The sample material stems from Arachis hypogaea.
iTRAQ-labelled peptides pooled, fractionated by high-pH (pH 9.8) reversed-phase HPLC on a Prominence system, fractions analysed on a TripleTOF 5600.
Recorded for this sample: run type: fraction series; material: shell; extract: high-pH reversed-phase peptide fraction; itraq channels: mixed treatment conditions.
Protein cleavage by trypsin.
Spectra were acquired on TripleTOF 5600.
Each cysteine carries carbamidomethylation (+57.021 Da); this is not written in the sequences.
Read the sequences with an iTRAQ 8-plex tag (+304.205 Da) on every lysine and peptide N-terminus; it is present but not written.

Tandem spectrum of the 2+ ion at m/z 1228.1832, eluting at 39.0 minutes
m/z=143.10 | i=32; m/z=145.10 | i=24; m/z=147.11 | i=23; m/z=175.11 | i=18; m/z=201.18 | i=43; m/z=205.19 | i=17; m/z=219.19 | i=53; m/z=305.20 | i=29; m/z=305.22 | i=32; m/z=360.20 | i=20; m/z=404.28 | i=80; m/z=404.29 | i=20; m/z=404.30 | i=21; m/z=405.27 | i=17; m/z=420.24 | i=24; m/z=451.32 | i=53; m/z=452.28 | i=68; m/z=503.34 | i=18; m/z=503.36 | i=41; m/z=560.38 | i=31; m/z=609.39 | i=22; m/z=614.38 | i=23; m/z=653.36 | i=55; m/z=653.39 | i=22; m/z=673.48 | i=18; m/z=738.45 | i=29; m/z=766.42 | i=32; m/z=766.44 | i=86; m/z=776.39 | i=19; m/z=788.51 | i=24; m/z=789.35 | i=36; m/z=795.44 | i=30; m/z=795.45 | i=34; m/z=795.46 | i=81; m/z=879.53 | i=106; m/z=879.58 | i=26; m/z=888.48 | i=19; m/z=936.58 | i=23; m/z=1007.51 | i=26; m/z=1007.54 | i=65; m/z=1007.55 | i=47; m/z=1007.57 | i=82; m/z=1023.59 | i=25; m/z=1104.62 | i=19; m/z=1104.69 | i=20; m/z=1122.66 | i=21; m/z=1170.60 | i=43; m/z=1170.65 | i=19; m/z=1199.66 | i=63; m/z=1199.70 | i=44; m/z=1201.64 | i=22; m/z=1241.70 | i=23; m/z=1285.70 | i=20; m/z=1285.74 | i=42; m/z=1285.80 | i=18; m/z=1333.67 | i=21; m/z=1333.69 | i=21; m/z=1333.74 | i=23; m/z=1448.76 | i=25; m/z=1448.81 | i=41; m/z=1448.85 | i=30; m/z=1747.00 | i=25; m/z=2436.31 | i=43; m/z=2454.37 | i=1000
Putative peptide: FSNLIGSVYYPDGESAK
Assignment confidence: 99%
Theoretical neutral mass: 2454.2892 Da
Cleavages seen: 11 of 16
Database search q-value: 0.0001
Observed mass: 2454.352 Da
Interpreted peaks:
  305.22 intact tag
  451.32 y(1)
  452.28 b(1)
  609.39 y(3)
  653.36 b(3)
  738.45 a(4)
  766.44 b(4)
  795.45 y(5)
  879.53 b(5)
  1007.54 y(7)
  1023.59 b(7)
  1104.62 b(8)-H2O
  1122.66 b(8)
  1170.60 y(8)
  1285.70 b(9)
  1333.67 y(9)
  1448.76 b(10)